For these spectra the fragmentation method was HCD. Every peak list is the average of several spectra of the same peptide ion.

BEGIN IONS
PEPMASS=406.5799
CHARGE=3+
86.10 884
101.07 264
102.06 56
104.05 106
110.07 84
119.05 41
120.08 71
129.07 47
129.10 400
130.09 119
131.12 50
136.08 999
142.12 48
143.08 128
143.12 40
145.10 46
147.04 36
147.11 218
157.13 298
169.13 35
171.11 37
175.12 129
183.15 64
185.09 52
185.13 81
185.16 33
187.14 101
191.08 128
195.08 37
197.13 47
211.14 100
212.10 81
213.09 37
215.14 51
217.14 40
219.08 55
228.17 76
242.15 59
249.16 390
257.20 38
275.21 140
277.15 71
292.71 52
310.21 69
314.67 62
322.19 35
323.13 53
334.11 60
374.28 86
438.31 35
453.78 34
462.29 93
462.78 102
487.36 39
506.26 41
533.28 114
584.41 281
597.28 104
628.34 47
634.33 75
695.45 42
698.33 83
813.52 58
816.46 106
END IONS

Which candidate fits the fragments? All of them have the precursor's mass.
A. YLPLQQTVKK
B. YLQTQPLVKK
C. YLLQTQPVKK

Option B.

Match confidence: very strong
Annotated peaks: 86.10 is Imm-L/I, 101.07 is Imm-Q, 129.10 is y1-H2O+, 130.09 is y1-NH3+, 136.08 is Imm-Y, 147.11 is y1+, 183.15 is PL-CO internal, 211.14 is PL internal, 228.17 is VK internal, 242.15 is LQ internal, 249.16 is a2+, 257.20 is y2-H2O+, 275.21 is y2+, 277.15 is b2+, 292.71 is y5++, 310.21 is PLV internal, 374.28 is y3+, 438.31 is PLVK internal, 462.29 is y8-H2O++, 462.78 is y8-NH3++, 487.36 is y4+, 506.26 is b4+, 584.41 is y5+, 695.45 is y6-NH3+, 813.52 is y7+